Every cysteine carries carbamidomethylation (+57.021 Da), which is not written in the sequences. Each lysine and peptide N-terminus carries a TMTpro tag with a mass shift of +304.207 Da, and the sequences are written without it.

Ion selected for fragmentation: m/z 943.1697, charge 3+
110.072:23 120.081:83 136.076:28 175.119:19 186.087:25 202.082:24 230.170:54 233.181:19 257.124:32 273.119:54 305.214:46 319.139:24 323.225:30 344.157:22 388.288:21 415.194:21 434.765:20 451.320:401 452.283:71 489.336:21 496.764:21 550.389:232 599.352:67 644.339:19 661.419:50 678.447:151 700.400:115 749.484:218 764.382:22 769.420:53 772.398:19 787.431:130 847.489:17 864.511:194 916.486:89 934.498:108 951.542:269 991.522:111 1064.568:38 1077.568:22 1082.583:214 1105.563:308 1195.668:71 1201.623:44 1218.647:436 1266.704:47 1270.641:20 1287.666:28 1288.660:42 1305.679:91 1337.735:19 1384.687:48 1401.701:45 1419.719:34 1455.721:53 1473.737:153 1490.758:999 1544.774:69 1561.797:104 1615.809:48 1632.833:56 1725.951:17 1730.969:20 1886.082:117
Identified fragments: y1 +K at 451.320, y2 +V at 550.389, y3 +Q at 678.447, y4 +A at 749.484, y5 +N[Deamidated] at 864.511, y6 +S at 951.542, y7 +M at 1082.583, y8 +I at 1195.668, y9 +A at 1266.704, y10 +A at 1337.735, b1 +F at 452.283, b2 +F at 599.352, b3 +T at 700.400, b4 +S at 787.431, b5 +F at 934.498, b6 +G at 991.522, b7 +N at 1105.563, b8 +L at 1218.647, b9 +S at 1305.679, b10 +N at 1419.719, b11 +A at 1490.758, b12 +A at 1561.797, b13 +A at 1632.833, y3-NH3 at 661.419, y5-NH3 at 847.489, b4-H2O at 769.420, b5-H2O at 916.486, b8-NH3 at 1201.623, b9-H2O at 1287.666, b9-NH3 at 1288.660, b10-H2O at 1401.701, b11-NH3 at 1473.737, b12-NH3 at 1544.774, b13-NH3 at 1615.809, a7 at 1077.568, internal NA at 186.087, internal SN at 202.082, internal NAA at 257.124, internal SNA at 273.119, internal FGN at 319.139, internal SNAA at 344.157, imm F at 120.081, whole tag at 305.214
Sequences that fit:
#1 FFTSFGNLSNAAAIMSN[Deamidated]AQVK: confident, 99%
PTMs: deamidation on N17
Intensity explained: 89%
Cleavages seen: 20 of 20
Source protein: Hemoglobin subunit beta-like (LOC103062685, A0A9F2RFP6)
Protein positions: 42-62
Protein's organism: Python bivittatus
Measured neutral mass: 2826.487 Da
Stretches of unproven order: none

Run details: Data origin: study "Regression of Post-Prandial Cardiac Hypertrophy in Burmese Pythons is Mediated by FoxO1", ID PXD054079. Derived from Python bivittatus. The sample: material: heart ventricle tissue; mixed: pooled feeding timepoints (TMT multiplex). The digesting enzyme was trypsin. Data were collected on Q Exactive HF-X. The software merged each recognised isotope cluster into one peak at charge 1.